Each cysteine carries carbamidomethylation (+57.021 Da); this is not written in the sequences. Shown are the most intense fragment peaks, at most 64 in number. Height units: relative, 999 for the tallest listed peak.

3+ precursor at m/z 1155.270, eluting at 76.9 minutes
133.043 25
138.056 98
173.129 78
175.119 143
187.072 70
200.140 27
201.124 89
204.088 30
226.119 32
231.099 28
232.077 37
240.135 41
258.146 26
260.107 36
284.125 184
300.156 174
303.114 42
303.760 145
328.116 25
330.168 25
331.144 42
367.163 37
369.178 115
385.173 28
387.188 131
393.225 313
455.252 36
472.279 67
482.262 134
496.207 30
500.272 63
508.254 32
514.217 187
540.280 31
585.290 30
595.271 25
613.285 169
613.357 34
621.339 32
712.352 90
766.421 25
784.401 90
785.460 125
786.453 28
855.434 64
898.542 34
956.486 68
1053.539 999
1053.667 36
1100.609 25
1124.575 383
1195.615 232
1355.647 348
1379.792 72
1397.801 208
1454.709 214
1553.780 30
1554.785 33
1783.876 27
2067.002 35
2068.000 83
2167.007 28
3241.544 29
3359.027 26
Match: SLGELISTLNAAKVPADTEVVCAAPTAYIDFAR 99%
Elemental formula: C153H247N39O50S
Theoretical neutral mass: 3462.7705 Da
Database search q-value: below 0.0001
Organism: Equus caballus
Measured neutral mass: 3462.788 Da
Order taken from the database: S1-L2, S7-V14, P15-D17, T18-E19, F31-A32
Annotated peaks:
mz,ion
133.043,C(cam) immonium
173.129,a2
175.119,y1
187.072,internal-GE
200.140,internal-AK
201.124,b2
231.099,internal-TE
232.077,internal-CA
240.135,b3-H2O
258.146,b3
260.107,internal-VC
284.125,internal-PAD
300.156,internal-LGE
303.114,internal-CAA
330.168,internal-TEV
331.144,internal-VCA
369.178,b4-H2O
385.173,internal-PADT
387.188,b4
393.225,y3
472.279,a5
482.262,b5-H2O
500.272,b5
508.254,y4
514.217,internal-PADTE
613.285,internal-PADTEV
613.357,b6
621.339,y5
784.401,y6
855.434,y7
956.486,y8
1053.539,y9
1124.575,y10
1195.615,y11
1355.647,y12
1379.792,b14-H2O
1397.801,b14
1454.709,y13
1553.780,y14
1554.785,y14 13C
1783.876,y16
2067.002,y19
2068.000,y19 13C

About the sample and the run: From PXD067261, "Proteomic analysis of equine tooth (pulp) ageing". Organism of origin: Equus caballus. Label-free proteomics of horse cheek tooth dental pulp to characterise protein changes with ageing and dental disease. Teeth came from mature adult, old healthy and diseased (apical infection) horses, with old healthy teeth as age-matched controls for disease. enzyme=trypsin. The spectra were recorded on Q Exactive HF.